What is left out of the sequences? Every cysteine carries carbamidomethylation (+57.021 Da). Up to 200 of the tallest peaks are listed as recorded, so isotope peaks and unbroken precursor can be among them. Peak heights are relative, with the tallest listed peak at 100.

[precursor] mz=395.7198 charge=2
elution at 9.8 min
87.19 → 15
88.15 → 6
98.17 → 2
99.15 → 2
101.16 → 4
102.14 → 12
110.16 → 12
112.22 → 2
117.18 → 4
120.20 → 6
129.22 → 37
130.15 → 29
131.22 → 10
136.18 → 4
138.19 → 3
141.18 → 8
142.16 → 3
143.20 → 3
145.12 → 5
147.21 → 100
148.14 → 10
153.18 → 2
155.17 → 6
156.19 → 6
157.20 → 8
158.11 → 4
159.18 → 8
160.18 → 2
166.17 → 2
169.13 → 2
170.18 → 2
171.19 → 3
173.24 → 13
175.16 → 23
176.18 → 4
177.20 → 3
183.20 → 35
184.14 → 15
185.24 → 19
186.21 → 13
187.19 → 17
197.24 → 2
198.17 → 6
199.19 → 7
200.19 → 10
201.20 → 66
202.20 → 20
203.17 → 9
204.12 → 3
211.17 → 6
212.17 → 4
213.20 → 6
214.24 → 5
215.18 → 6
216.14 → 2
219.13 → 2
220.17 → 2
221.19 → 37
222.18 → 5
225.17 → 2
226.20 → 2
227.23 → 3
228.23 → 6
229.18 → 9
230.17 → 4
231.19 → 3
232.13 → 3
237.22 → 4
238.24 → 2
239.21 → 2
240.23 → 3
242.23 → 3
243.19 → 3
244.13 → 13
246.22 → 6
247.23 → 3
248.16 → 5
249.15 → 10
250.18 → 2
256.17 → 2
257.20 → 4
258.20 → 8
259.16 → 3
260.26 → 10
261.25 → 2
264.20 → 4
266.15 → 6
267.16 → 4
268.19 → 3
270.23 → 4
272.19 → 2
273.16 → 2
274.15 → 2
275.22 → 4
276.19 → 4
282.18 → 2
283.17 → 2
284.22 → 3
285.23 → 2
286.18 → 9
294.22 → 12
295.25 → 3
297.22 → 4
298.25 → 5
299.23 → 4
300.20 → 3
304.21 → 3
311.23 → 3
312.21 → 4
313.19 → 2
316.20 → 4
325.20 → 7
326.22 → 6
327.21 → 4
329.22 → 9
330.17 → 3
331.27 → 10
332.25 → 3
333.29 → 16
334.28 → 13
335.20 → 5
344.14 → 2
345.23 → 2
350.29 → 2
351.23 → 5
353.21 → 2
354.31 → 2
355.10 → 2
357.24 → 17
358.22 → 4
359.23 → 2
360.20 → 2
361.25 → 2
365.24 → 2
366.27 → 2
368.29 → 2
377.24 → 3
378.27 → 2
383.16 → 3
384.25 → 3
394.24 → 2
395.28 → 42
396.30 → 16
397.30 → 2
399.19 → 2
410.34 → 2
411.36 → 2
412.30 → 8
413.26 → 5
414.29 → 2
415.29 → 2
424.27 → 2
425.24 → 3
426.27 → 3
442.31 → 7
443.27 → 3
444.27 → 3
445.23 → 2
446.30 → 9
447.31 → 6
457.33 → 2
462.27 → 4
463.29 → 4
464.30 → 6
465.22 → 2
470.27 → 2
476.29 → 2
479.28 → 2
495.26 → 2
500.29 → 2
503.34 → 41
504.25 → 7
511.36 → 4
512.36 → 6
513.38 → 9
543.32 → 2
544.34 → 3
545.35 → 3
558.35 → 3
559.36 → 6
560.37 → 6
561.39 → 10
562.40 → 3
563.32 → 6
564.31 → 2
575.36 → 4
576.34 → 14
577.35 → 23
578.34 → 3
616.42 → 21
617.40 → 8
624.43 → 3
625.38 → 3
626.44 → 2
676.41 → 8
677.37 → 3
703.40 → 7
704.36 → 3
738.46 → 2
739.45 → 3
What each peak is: y1-H2O = 129.22; y1 or a2 = 147.21; b2 = 175.16; y2 or a3 = 260.26; y3 = 331.27; b4 = 345.23; y4 = 446.30; y5 = 503.34; y5 isotope = 504.25; b6-H2O = 513.38; y6 = 616.42; y6 isotope = 617.40
What it could be:
1. SSLGDAIK (0.98)
Monoisotopic mass: 789.4232 Da
Error: +2.3 ppm
Explained intensity: 20%
Bonds covered: 4 of 7
Source protein: Signal recognition particle 54 kDa protein (srp54, A9A214)
Residues: 7-14
Species: Nitrosopumilus maritimus
Measured neutral mass: 789.425 Da
Residues the ladder does not order: A6-K8

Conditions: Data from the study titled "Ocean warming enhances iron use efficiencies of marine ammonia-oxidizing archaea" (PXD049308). The specimen is from Nitrosopumilus maritimus SCM1. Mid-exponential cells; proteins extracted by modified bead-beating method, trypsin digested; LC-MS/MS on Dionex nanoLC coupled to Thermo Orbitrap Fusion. Conditions of this sample: strain: SCM1; material: whole cells; medium: trace metal clean medium with 1 mM ammonia. Proteins were proteolysed with trypsin. Tandem mass spectra were obtained on Orbitrap Fusion. Low-resolution MS/MS; allow 0.5 m/z on fragment masses.